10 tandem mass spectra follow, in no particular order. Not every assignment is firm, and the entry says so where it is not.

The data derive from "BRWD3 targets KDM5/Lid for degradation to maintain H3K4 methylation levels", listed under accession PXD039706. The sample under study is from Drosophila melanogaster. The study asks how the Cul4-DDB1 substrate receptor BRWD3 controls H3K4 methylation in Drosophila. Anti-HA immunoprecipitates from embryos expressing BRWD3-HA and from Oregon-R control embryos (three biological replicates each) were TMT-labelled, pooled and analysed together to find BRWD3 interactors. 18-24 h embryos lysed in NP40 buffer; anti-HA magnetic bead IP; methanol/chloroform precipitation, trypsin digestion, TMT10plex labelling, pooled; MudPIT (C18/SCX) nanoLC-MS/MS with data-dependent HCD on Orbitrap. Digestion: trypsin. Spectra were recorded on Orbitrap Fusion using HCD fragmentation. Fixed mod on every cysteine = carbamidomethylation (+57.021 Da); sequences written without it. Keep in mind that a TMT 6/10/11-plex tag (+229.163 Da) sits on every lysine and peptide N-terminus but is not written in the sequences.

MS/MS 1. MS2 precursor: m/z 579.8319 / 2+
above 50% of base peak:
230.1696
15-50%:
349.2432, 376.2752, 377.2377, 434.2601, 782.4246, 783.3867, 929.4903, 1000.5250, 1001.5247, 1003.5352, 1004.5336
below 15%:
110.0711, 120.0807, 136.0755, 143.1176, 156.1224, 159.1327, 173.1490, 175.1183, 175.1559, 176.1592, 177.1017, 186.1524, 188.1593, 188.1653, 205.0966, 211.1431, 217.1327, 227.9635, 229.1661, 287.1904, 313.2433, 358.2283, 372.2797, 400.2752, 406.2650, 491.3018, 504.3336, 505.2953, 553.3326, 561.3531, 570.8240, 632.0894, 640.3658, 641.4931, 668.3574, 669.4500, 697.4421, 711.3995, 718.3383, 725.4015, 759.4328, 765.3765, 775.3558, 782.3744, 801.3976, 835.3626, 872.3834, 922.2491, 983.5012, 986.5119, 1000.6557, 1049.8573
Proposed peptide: none found

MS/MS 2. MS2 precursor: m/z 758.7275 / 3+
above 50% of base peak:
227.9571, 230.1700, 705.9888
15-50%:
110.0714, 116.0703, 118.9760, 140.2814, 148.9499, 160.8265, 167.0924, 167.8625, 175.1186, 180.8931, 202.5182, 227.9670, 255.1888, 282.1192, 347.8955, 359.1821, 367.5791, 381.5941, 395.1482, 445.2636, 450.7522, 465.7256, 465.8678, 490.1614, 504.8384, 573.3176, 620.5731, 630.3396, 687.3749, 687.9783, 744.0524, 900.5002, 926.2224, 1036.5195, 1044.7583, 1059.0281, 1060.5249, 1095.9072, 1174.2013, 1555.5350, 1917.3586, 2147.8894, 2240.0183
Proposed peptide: SQGAGPTSQTTEGRPSISQR (0.85); else another sequence or form (0.15)
Theoretical neutral mass: 2273.1563 Da; Matched intensity: 22%
Ions assigned: 230.1700 intact tag, 630.3396 b5, 175.1186 y1, 687.3749 y6, 900.5002 y8, 573.3176 b4, 450.7522 y8(2+), 445.2636 b2

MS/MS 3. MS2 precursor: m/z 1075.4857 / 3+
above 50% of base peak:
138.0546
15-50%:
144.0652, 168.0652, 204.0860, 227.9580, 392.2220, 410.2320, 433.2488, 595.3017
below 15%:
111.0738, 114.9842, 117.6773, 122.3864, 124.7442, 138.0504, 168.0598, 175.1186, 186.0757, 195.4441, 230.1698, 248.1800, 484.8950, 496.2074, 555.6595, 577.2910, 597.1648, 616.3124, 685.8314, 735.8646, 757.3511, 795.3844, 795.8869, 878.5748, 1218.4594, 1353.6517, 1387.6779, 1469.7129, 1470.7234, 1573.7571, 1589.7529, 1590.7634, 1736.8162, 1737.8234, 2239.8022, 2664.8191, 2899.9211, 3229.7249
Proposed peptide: none found

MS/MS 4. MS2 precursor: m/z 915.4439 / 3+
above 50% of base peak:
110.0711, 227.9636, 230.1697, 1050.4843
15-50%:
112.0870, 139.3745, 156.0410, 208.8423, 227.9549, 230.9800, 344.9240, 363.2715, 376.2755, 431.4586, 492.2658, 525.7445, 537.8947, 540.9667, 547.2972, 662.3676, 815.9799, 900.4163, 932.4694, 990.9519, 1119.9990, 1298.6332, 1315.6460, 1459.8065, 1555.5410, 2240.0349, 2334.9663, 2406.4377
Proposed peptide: FDGLCNNIEHPTWGAANAPFQR (0.60); else another sequence or form (0.40)
Ions assigned: 110.0711 imm. H, 230.1697 intact tag, 1050.4843 b7, 1315.6460 y12, 662.3676 b4, 547.2972 y4, 492.2658 b2, 112.0870 imm. R-NH3, 1298.6332 y12-NH3

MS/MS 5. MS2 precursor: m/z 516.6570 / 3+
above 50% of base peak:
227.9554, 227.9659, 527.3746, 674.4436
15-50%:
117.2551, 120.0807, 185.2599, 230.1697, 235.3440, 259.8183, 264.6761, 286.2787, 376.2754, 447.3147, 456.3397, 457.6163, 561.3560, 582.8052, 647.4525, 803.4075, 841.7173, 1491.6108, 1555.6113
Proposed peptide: LLAFLEANAK (0.95)
Theoretical neutral mass: 1546.9489 Da; Matched intensity: 50%
Ions assigned: 674.4436 b4, 527.3746 b3, 120.0807 imm. F, 447.3147 y2, 456.3397 b2, 230.1697 intact tag, 376.2754 y1, 561.3560 y3

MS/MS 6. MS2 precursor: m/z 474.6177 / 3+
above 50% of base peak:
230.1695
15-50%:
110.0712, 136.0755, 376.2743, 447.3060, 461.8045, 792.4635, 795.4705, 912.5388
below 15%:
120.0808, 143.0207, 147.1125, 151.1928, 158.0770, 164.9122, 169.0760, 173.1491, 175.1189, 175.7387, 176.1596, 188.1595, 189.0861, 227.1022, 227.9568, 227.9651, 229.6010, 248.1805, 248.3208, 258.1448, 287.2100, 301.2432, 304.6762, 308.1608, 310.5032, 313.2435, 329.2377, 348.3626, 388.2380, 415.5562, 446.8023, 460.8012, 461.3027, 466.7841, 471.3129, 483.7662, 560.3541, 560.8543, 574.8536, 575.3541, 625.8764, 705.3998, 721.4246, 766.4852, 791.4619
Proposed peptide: not identified

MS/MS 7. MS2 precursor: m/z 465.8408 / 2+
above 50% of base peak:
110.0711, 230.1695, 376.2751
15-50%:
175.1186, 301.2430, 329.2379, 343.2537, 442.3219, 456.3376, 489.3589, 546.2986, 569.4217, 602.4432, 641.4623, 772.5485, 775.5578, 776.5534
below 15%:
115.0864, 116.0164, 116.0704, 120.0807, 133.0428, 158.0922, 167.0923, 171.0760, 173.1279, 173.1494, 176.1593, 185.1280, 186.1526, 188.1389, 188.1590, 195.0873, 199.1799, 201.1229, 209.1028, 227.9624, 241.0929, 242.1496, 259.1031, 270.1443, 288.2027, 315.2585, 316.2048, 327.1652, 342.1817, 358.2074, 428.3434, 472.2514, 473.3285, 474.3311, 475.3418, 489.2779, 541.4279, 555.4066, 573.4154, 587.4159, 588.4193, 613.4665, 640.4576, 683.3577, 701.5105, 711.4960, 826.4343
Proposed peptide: no reliable match

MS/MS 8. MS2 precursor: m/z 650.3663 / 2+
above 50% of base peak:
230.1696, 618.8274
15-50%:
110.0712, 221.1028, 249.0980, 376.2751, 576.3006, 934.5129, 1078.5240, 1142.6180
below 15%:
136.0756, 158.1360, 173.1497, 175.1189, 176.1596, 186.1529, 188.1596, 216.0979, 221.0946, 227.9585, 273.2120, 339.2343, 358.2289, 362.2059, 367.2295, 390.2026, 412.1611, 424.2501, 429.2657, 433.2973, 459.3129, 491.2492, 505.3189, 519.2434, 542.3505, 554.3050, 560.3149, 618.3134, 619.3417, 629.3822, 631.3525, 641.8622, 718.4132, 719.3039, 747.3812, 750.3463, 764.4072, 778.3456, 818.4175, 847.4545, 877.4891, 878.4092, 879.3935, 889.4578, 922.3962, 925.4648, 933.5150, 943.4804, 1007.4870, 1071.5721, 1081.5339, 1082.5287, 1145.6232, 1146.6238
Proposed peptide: HGLEEEK (0.50); else another sequence or form (0.50)
Ions assigned: 230.1696 intact tag, 376.2751 y1, 110.0712 imm. H, 505.3189 y2, 367.2295 b1, 339.2343 a1, 933.5150 y6, 641.8622 parent-NH3(2+), 424.2501 b2

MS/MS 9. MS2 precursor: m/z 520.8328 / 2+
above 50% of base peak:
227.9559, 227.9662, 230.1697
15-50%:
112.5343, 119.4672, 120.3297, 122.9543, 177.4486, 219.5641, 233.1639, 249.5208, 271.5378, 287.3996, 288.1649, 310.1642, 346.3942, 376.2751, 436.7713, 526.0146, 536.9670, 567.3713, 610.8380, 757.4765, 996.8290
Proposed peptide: unidentified

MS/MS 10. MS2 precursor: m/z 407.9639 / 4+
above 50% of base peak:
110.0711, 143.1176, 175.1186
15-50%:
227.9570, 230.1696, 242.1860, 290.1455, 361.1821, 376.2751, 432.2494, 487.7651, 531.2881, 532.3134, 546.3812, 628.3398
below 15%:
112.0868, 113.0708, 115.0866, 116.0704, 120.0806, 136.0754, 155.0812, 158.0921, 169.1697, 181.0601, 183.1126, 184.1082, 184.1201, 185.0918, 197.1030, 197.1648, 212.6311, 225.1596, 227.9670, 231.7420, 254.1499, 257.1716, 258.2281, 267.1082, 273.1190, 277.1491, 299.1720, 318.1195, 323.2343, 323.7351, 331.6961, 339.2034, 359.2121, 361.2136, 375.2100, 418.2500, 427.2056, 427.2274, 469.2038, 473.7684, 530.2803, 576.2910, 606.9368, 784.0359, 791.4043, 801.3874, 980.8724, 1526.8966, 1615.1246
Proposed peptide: RFESPQEVHDR (0.85); else another sequence or form (0.15)
Theoretical neutral mass: 1627.8270 Da; Matched intensity: 33%
Ions assigned: 175.1186 y1, 110.0711 imm. H, 230.1696 intact tag, 290.1455 y2, 487.7651 b6(2+), 158.0921 y1-NH3, 375.2100 b4(2+), 427.2056 y3, 273.1190 y2-NH3, 112.0868 imm. R-NH3, 120.0806 imm. F, 331.6961 b3(2+)